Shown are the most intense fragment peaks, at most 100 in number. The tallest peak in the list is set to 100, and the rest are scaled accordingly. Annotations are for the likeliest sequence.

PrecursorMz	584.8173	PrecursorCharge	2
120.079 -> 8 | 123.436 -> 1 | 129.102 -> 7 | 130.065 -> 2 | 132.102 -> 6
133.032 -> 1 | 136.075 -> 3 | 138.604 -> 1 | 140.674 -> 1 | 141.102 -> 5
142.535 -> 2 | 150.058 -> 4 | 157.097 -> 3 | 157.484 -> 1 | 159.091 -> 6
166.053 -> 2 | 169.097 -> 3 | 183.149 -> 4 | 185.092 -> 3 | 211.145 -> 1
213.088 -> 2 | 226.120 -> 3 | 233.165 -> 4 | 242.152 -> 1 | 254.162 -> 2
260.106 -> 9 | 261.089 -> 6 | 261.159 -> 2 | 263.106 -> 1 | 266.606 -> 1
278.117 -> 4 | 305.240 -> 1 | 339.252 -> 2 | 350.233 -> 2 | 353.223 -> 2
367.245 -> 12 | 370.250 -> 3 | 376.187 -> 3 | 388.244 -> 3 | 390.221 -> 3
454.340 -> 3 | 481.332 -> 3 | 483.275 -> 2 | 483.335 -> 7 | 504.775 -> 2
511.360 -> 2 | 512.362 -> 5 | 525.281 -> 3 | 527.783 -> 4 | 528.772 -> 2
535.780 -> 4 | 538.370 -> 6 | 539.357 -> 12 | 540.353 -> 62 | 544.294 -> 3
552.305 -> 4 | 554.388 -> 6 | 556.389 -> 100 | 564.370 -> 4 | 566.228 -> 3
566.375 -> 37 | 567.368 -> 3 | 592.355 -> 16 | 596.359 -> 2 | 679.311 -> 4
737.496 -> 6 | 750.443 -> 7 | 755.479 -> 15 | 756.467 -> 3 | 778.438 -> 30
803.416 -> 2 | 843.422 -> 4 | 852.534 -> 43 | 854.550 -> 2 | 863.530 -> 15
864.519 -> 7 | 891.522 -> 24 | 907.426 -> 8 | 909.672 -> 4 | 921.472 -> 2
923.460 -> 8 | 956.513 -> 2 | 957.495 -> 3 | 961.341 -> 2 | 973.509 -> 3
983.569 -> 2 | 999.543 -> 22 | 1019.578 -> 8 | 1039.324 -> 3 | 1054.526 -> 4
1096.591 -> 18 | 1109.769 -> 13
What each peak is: [(778.438, "b(6)"), (891.522, "b(7)"), (592.355, "b(5)"), (863.530, "a(7)"), (367.245, "b(3)"), (260.106, "y(2)-18"), (1019.578, "b(8)"), (750.443, "a(6)"), (159.091, "immonium W"), (261.089, "y(2)-17"), (278.117, "y(2)"), (150.058, "y(1)"), (339.252, "a(3)"), (254.162, "b(2)")]
Proposed peptide: RPIPQWIQM [secure]
Modified residues: none | Molecular formula: C54H85N15O12S | Precursor mass error: -1.9 ppm | Backbone bonds with an ion: 6 of 8 | Protein: Ribosomal protein eL39-like 2 (RPL39L, Q96EH5) | Observed mass: 1167.620 Da | Order taken from the database: R1-P2, P4-Q5

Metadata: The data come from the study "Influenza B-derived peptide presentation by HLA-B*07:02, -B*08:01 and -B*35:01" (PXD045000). The sample under study is from Homo sapiens. Conditions of this sample: strain: C1R.B*07:02; material: B-lymphoblastoid cells; genotype: transfected with HLA-B*07:02; treatment: uninfected; extract: HLA class I peptides immunopurified with W6/32 antibody; fraction: pool 6. Was there a digestion step? No, the peptides were measured without protease treatment. The instrument used was Q Exactive.